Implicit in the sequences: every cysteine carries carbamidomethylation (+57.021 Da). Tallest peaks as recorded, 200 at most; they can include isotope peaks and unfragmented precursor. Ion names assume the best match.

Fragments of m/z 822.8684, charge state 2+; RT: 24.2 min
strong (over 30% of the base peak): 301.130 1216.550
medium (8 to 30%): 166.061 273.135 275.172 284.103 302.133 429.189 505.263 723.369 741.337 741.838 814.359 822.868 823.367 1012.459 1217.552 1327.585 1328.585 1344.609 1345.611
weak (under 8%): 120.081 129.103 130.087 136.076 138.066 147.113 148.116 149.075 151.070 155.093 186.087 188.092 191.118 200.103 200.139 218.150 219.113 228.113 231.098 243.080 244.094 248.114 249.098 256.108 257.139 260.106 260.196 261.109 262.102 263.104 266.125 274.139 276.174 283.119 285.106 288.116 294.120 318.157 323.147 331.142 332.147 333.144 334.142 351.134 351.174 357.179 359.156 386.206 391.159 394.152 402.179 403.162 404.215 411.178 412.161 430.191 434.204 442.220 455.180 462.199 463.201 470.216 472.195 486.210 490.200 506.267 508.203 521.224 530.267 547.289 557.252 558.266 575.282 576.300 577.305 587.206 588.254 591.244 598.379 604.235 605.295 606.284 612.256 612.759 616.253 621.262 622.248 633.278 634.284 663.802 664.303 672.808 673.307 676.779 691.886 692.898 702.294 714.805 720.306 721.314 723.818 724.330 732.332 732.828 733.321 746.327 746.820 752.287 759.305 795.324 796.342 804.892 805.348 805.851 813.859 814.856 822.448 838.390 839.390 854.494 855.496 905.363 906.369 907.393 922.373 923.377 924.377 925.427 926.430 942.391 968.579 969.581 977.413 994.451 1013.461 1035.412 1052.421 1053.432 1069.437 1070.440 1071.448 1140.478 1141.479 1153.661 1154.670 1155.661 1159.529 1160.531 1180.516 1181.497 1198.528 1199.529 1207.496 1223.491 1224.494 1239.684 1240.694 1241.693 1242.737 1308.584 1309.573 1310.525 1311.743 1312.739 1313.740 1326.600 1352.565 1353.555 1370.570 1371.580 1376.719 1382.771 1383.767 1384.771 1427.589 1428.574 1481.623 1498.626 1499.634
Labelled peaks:
147.113: y1 +K
218.150: y2 +A
275.172: y3 +G
404.215: y4 +E
505.263: y5 +T
576.300: y6 +A
723.369: y7 +F
838.390: y8 +D
925.427: y9 +S
1012.459: y10 +S
1159.529: y11 +F
1216.550: y12 +G
1344.609: y13 +Q
672.808: y13++
741.337: y14++ +H
301.130: b2 +YH
429.189: b3 +Q
486.210: b4 +G
633.278: b5 +F
720.306: b6 +S
922.373: b8 +SD
1069.437: b9 +F
1140.478: b10 +A
621.262: b11++ +T
1370.570: b12 +E
1427.589: b13 +G
1498.626: b14 +A
129.103: y1-H2O
130.087: y1-NH3
200.139: y2-H2O
386.206: y4-H2O
994.451: y10-H2O
1198.528: y12-H2O
1326.600: y13-H2O
1327.585: y13-NH3
663.802: y13-H2O++
732.332: y14-H2O++
732.828: y14-NH3++
283.119: b2-H2O
411.178: b3-H2O
412.161: b3-NH3
616.253: b5-NH3
702.294: b6-H2O
1052.421: b9-NH3
612.256: b11-H2O++
1352.565: b12-H2O
676.779: b12-H2O++
273.135: a2
813.859: prec-H2O++
814.359: prec-NH3++
822.868: prec++
186.087: int QG
191.118: int FA-CO
219.113: int FA
231.098: int TE
263.104: int DF
266.125: int HQ
288.116: int TEG
302.133: int ATE
323.147: int HQG
334.142: int DFA
359.156: int ATEG
470.216: int HQGF
120.081: Imm-F
136.076: Imm-Y
148.116: y1 isotope
274.139: a2 isotope
276.174: y3 isotope
430.191: b3 isotope
506.267: y5 isotope
577.305: y6 isotope
612.759: b11-H2O++ isotope
634.284: b5 isotope
664.303: y13-H2O++ isotope
673.307: y13++ isotope
721.314: b6 isotope
733.321: y14-NH3++ isotope
741.838: y14++ isotope
814.856: prec-NH3++ isotope
823.367: prec++ isotope
839.390: y8 isotope
923.377: b8 isotope
924.377: b8 2nd isotope
926.430: y9 isotope
1013.461: y10 isotope
1053.432: b9-NH3 isotope
1070.440: b9 isotope
1071.448: b9 2nd isotope
1141.479: b10 isotope
1160.531: y11 isotope
1199.529: y12-H2O isotope
1217.552: y12 isotope
1328.585: y13-NH3 isotope
1345.611: y13 isotope
1353.555: b12-H2O isotope
1371.580: b12 isotope
1428.574: b13 isotope
1499.634: b14 isotope
Top hit: YHQGFSSDFATEGAK
Probability correct: 0.99
PTMs: none | Elemental formula: C73H101N19O25 | Monoisotopic mass: 1643.7216 Da | Error: +0.4 ppm | Explained intensity: 79% | Backbone bonds with an ion: 14 of 14 | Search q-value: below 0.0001 | Source protein: 2-oxoglutarate dehydrogenase E1 component (sucA, A0A6L9JM94) | Residues: 299-313 | Species: Photorhabdus laumondii | Stretches of unproven order: none

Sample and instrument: Sample species: Photorhabdus laumondii. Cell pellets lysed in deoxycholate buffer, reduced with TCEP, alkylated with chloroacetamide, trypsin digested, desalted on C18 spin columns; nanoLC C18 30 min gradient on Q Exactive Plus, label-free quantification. The protease used was trypsin.